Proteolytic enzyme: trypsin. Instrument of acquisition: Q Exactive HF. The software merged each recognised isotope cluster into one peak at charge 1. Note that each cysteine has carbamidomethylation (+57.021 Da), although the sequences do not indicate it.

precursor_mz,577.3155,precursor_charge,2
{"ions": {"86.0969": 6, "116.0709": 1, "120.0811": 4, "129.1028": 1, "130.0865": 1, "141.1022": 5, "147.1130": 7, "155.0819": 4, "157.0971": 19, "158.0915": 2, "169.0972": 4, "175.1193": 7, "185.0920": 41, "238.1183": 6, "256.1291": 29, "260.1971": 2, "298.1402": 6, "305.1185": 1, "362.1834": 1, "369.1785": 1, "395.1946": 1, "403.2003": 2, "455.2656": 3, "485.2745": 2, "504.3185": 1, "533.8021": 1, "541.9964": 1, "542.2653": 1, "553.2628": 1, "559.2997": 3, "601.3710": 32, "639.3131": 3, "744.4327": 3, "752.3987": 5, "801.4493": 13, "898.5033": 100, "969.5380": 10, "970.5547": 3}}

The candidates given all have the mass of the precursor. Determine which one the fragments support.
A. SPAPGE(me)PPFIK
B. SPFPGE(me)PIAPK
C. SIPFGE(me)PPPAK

A, which is SPAPGE(me)PPFIK. Match counts for b and y ions: 13 for A, 5 for B and 2 for C.

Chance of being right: 90%
Ions assigned: y1 = 147.1130; y2 = 260.1971; y4 = 504.3185; y5 = 601.3710; y6 = 744.4327; y7 = 801.4493; y8 = 898.5033; y9 = 969.5380; y9²⁺ = 485.2745; y10²⁺ = 533.8021; b2 = 185.0920; b3 = 256.1291; b6 = 553.2628; y1-H2O = 129.1028; y1-NH3 = 130.0865; b3-H2O = 238.1183; a2 = 157.0971; int. PA-CO = 141.1022; int. PG = 155.0819; int. PA = 169.0972; int. PGE(me) = 298.1402; int. APGE(me) = 369.1785; int. PGE(me)P = 395.1946; int. PPFI = 455.2656; int. PGE(me)PPF = 639.3131; Imm-L/I = 86.0969; Imm-F = 120.0811